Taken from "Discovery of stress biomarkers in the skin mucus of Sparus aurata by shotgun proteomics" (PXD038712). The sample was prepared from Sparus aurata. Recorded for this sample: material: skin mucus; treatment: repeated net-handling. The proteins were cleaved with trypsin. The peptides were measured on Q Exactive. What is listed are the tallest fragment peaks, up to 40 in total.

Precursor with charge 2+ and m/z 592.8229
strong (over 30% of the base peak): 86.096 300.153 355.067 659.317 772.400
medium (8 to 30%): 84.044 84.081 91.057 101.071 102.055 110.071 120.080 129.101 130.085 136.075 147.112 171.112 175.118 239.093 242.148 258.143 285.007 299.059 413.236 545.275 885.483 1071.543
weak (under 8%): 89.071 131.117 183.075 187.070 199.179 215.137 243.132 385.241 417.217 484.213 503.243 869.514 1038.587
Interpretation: IGELINQNQR (prob. 99%)
PTMs: none
Monoisotopic mass: 1183.6309 Da
Mass error: +0.3 ppm
Intensity explained: 60%
Bond coverage: 8 of 9
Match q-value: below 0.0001
From protein: peptidylprolyl isomerase (FKBP15, A0A671YV90)
Protein positions: 677-686
Residues whose order the peaks leave open: N8-Q9
Assignments: 175.118 y1 +R, 417.217 y3 +NQ, 545.275 y4 +Q, 659.317 y5 +N, 772.400 y6 +I, 885.483 y7 +L, 1071.543 y9 +GE, 171.112 b2 +IG, 300.153 b3 +E, 413.236 b4 +L, 385.241 a4, 187.070 GE internal, 215.137 EL-28 internal, 243.132 EL internal, 84.044 imm E-18, 86.096 imm L/I, 101.071 imm Q, 102.055 imm E